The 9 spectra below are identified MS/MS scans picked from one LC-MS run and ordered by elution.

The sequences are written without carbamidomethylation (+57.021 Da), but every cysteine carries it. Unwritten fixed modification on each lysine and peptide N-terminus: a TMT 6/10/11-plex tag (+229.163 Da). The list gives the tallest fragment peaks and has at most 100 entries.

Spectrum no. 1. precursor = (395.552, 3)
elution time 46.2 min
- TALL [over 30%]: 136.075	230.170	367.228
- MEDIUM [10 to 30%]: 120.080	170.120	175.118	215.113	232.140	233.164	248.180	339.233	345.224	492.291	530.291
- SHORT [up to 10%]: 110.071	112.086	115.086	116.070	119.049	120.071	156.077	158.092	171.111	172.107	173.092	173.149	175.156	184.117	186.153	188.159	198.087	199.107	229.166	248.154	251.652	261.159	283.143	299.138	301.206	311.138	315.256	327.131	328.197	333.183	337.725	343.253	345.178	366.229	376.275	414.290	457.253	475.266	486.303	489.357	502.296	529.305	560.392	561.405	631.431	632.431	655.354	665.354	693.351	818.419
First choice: HYYFLGR (confident, 99%)
Molecular formula: C55[13C]4H82N13[15N]O12 | Calculated mass: 1183.6341 Da | Residues the ladder does not order: none
Assignments:
136.075: Y immonium
367.228: b1
230.170: tag ion
492.291: y4
339.233: a1
345.224: y3
530.291: b2
120.080: F immonium
175.118: y1
215.113: y2-NH3
233.164: FL-CO internal
232.140: y2
158.092: y1-NH3
655.354: y5
283.143: YF-CO internal
502.296: a2
328.197: y3-NH3
184.117: b1++
110.071: H immonium
299.138: YY-CO internal
311.138: YF internal
261.159: FL internal
693.351: b3
665.354: a3
112.086: R-NH3 immonium
475.266: y4-NH3
327.131: YY internal
171.111: LG internal
818.419: y6

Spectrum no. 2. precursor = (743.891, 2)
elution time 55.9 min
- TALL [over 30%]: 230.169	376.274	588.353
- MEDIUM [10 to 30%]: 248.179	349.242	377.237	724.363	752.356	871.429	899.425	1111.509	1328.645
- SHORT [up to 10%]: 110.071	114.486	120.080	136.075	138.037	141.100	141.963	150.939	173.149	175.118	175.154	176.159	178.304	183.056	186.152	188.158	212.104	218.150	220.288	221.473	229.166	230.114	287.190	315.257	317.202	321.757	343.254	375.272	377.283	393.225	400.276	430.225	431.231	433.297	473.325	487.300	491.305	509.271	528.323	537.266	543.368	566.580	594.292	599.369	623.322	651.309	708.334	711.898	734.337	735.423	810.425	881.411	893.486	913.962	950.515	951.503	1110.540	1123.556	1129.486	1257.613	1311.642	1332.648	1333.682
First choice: FCGGTFPDK (confident, 99%)
Molecular formula: C62[13C]8H105N13[15N]2O18S | Calculated mass: 1485.7692 Da | Residues the ladder does not order: none
Assignments:
230.169: tag ion
376.274: y1
588.353: y3
752.356: b5
377.237: b1
1111.509: b8
899.425: b6
349.242: a1
871.429: a6
724.363: a5
537.266: b2
735.423: y4
950.515: y7
651.309: b4
1110.540: y8
509.271: a2
120.080: F immonium
594.292: b3
491.305: y2
881.411: b6-H2O
893.486: y6

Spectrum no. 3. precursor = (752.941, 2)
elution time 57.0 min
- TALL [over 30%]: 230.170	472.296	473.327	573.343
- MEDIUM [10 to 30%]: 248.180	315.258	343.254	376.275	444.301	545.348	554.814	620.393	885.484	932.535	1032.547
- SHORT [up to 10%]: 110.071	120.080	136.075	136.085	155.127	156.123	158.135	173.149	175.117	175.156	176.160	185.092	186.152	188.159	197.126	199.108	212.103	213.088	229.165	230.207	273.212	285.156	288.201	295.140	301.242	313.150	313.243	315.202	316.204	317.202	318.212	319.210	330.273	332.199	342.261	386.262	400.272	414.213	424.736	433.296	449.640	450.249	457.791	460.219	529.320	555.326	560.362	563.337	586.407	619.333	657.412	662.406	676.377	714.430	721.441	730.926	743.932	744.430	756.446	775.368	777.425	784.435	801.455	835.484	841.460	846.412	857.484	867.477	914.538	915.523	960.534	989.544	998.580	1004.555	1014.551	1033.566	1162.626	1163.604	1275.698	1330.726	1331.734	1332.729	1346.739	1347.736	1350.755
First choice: LETPNTFPK (confident, 99%)
Molecular formula: C64[13C]8H115N13[15N]2O19 | Calculated mass: 1503.8703 Da | Residues the ladder does not order: none
Assignments:
230.170: tag ion
473.327: y2
472.296: b2
573.343: b3
376.275: y1
932.535: y6
343.254: b1
315.258: a1
1032.547: b7
444.301: a2
545.348: a3
620.393: y3
885.484: b6
1004.555: a7
784.435: b5
744.430: prec-NH3++
313.150: TPN internal
857.484: a6
721.441: y4
743.932: prec-H2O++
555.326: b3-H2O
295.140: TPN-H2O internal
212.103: PN internal
1162.626: y8
867.477: b6-H2O
756.446: a5
120.080: F immonium
835.484: y5
460.219: PNTF internal
199.108: TP internal

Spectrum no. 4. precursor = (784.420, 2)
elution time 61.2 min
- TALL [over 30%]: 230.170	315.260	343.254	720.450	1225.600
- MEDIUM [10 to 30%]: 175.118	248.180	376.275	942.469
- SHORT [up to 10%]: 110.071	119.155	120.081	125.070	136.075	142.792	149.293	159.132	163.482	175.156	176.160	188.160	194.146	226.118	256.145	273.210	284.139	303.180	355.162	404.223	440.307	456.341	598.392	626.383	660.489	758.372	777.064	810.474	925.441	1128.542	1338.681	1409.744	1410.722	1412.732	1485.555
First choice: LPWPSPQETQR (probable, 90%)
Molecular formula: C68[13C]4H111N18[15N]O20 | Calculated mass: 1566.8357 Da | Residues the ladder does not order: P4-S5, P6-E8
Assignments:
230.170: tag ion
1225.600: y10
343.254: b1
315.260: a1
942.469: y8
175.118: y1
284.139: PW internal
256.145: PW-CO internal
925.441: y8-NH3
758.372: y6
626.383: b3
355.162: PQE internal
810.474: b5
1128.542: y9
226.118: PQ internal
598.392: a3
404.223: y3
440.307: b2
303.180: y2

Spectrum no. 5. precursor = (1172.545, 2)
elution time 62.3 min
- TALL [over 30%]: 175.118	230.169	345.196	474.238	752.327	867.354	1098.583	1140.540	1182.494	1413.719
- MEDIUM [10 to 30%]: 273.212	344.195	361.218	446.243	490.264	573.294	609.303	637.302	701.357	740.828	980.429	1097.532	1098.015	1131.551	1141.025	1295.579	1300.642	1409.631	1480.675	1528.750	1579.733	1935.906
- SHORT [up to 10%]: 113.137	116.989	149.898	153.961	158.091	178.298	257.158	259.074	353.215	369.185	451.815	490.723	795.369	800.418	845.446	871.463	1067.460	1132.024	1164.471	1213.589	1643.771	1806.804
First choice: DEYDDLSDLNAVQM[+15.9949]ESVR (confident, 99%)
Molecular formula: C94[13C]4H155N24[15N]O39S | Calculated mass: 2343.0739 Da | Residues the ladder does not order: Q13-M14, S16-V17
Assignments:
1140.540: prec-CH4SO++
867.354: b5
752.327: b4
1182.494: b8
1098.583: y10-CH4SO
345.196: b1
474.238: b2
1413.719: y13-CH4SO
230.169: tag ion
175.118: y1
446.243: a2
361.218: y3
1528.750: y14-CH4SO
637.302: b3
1480.675: b11
980.429: b6
1409.631: b10
573.294: y5-CH4SO
1295.579: b9
1300.642: y12-CH4SO
701.357: y6-CH4SO
609.303: a3
1579.733: b12
344.195: y3-NH3
490.264: y4
871.463: y8-CH4SO
800.418: y7-CH4SO
158.091: y1-NH3
1643.771: y15-CH4SO
1067.460: b7
257.158: y2-NH3

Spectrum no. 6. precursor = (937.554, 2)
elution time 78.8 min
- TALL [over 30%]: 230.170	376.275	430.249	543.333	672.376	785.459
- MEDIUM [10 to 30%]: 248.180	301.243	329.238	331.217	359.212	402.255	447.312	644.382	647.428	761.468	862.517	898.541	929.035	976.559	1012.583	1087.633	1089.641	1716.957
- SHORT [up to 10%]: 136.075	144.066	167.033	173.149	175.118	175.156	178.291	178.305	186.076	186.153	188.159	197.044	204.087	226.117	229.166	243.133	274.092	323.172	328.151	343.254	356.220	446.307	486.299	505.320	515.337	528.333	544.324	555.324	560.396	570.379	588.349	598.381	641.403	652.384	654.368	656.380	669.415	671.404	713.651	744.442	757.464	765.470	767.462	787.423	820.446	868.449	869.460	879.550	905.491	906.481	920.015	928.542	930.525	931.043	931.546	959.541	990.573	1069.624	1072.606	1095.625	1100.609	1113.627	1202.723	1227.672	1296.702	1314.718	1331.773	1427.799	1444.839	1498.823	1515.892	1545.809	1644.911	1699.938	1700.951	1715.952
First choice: EALEILNTNSLAK (confident, 99%)
Molecular formula: C77[13C]8H146N18[15N]2O26 | Calculated mass: 1873.0926 Da | Residues the ladder does not order: none
Assignments:
230.170: tag ion
672.376: b4
376.275: y1
785.459: b5
430.249: b2
543.333: b3
447.312: y2
359.212: b1
898.541: b6
1089.641: y8
976.559: y7
862.517: y6
929.035: prec-NH3++
331.217: a1
761.468: y5
647.428: y4
1012.583: b7
644.382: a4
402.255: a2
560.396: y3
1331.773: y10
1202.723: y9
515.337: a3
757.464: a5
1314.718: b10
928.542: prec-H2O++
1515.892: y12
1498.823: b12
1227.672: b9
1427.799: b11
1113.627: b8
959.541: y7-NH3
1296.702: b10-H2O
243.133: LE internal
654.368: b4-H2O
1095.625: b8-H2O
744.442: y5-NH3
356.220: LEI internal

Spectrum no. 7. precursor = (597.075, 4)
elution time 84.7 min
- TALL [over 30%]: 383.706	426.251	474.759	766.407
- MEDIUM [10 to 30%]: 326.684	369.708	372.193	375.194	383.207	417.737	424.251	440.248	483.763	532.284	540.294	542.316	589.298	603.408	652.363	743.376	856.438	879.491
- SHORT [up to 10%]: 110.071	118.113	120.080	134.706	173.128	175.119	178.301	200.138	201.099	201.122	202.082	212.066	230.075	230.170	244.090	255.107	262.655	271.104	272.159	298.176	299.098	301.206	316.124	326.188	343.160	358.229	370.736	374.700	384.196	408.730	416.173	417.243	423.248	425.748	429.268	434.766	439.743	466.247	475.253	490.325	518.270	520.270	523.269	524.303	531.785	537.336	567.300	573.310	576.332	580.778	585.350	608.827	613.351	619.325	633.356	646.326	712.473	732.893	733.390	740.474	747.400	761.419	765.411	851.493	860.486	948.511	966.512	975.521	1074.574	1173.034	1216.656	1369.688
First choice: AGPSAQDLTVAAVDLLNHHAR (probable, 90%)
Molecular formula: C100[13C]4H170N31[15N]O32 | Calculated mass: 2384.2763 Da | Residues the ladder does not order: P3-S4, Q6-D7, L8-V10, L16-N17, H18-A20
Assignments:
856.438: b7
542.316: b4
608.827: y11++
230.170: tag ion
613.351: b5
524.303: b4-H2O
358.229: b2
975.521: y8
520.270: y4
1074.574: y9
110.071: H immonium
747.400: y6
573.310: y10++
301.206: b1
1216.656: y11
860.486: y7
175.119: y1

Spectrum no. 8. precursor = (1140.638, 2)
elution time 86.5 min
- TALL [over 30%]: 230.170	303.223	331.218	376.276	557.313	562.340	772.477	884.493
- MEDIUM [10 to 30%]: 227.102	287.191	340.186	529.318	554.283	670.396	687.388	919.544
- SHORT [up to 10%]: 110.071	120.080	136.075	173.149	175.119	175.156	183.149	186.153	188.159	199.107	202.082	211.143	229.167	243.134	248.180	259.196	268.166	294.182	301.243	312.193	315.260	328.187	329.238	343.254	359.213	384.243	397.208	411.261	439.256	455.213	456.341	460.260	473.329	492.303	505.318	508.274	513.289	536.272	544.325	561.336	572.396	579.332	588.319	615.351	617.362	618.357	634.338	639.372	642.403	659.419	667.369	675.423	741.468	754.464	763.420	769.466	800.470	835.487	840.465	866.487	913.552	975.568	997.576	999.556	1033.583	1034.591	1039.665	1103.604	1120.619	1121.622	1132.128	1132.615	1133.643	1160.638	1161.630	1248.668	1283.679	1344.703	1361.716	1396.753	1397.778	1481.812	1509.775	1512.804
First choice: TPEIVDLYSNFPIGEK (probable, 90%)
Molecular formula: C100[13C]8H168N20[15N]2O31 | Calculated mass: 2279.2455 Da | Residues the ladder does not order: P2-E3
Assignments:
230.170: tag ion
772.477: y5
331.218: b1
376.276: y1
562.340: y3
557.313: b3
884.493: b6
303.223: a1
227.102: PE internal
670.396: b4
340.186: PEI internal
529.318: a3
554.283: PEIVD internal
919.544: y6
997.576: b7
642.403: a4
769.466: b5
505.318: y2
1121.622: y8 13C
1120.619: y8
199.107: PE-CO internal
328.187: IVD internal
136.075: Y immonium
1361.716: b10
183.149: PI-CO internal
439.256: PEIV internal
1034.591: y7 13C
675.423: y4
1033.583: y7
1283.679: y9
1160.638: b8
120.080: F immonium
268.166: PIG internal
211.143: PI internal
397.208: PIGE internal
754.464: y5-H2O
741.468: a5
202.082: SN internal
866.487: b6-H2O
243.134: EI internal
544.325: y3-H2O
667.369: PEIVDL internal

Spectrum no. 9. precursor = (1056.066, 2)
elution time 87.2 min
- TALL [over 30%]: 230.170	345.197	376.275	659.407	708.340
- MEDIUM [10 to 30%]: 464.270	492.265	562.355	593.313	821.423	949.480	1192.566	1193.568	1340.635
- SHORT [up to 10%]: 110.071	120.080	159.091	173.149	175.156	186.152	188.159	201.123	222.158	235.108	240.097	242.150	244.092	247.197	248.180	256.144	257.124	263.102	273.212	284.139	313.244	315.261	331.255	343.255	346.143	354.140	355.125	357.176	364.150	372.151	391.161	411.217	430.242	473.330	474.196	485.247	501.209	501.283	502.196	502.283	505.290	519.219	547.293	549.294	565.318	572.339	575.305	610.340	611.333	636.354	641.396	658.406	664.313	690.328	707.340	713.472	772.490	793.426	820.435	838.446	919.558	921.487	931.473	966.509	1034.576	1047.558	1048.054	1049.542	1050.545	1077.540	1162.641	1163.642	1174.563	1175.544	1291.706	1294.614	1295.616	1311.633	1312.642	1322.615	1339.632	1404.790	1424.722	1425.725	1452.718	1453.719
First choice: DFTDIQQDFLPWK (confident, 99%)
Molecular formula: C94[13C]8H149N19[15N]2O27 | Calculated mass: 2110.1141 Da | Residues the ladder does not order: none
Assignments:
659.407: y3
708.340: b4
230.170: tag ion
376.275: y1
345.197: b1
1193.568: b8 13C
1192.566: b8
821.423: b5
492.265: b2
949.480: b6
1340.635: b9 13C
562.355: y2
593.313: b3
464.270: a2
772.490: y4
1339.632: b9
919.558: y5
1453.719: b10 13C
1077.540: b7
1312.642: a9 13C
565.318: a3
120.080: F immonium
690.328: b4-H2O
1175.544: b8-NH3
793.426: a5
1452.718: b10
284.139: PW internal
372.151: QQD internal
1034.576: y6
1311.633: a9
256.144: PW-CO internal
244.092: QD internal
921.487: a6
391.161: QDF internal
1048.054: prec-NH3++ 13C
1163.642: y7 13C
242.150: IQ internal
364.150: FTD internal
1322.615: b9-NH3
1162.641: y7
257.124: QQ internal
1047.558: prec-NH3++
641.396: y3-H2O
235.108: DF-CO internal
1174.563: b8-H2O
575.305: b3-H2O
931.473: b6-H2O
357.176: DIQ internal
1050.545: a7 13C
263.102: DF internal
1049.542: a7
519.219: QQDF internal
1424.722: a10
159.091: W immonium

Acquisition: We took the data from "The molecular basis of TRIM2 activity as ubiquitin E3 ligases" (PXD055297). Organisms in this study: Homo sapiens and Mus musculus. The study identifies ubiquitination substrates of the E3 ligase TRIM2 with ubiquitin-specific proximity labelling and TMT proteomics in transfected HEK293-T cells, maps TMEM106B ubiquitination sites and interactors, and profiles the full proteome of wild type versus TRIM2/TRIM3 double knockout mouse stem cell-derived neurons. Peptides were generated by digestion with trypsin. How were the ions fragmented? By HCD.